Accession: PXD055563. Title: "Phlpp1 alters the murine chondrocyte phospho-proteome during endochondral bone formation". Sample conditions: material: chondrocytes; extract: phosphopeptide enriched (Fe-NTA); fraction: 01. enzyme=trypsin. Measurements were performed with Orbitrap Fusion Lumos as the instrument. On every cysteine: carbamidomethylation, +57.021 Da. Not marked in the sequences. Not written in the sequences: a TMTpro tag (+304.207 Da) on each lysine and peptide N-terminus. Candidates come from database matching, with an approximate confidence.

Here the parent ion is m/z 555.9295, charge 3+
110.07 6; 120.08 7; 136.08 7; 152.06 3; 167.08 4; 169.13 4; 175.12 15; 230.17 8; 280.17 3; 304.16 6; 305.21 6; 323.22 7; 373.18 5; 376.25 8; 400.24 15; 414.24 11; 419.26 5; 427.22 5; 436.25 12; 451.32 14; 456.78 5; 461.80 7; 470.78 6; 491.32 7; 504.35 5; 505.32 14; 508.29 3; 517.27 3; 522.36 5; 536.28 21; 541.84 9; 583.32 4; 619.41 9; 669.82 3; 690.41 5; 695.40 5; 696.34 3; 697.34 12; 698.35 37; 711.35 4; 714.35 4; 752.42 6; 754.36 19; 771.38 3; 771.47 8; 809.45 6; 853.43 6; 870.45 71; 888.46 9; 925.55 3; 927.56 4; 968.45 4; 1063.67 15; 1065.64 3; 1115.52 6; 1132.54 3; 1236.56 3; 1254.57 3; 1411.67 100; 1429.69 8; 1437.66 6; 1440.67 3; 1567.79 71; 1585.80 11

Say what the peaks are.
y1 at 175.12 | y2 at 304.16 | b1 at 436.25 | b2 at 583.32 | b3 at 698.35 | y3-H3PO4 at 373.18 | y7-H3PO4 at 771.38 | y8-H3PO4 at 870.45 | y10-H3PO4 at 1132.54 | F immonium at 120.08 | cleaved tag at 305.21

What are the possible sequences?
  MFDVGGQRS(+79.97)ER, 99%

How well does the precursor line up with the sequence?
m/z (calc) = 555.9295; error = 0.0 ppm.

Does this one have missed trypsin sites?
1 found, after R8.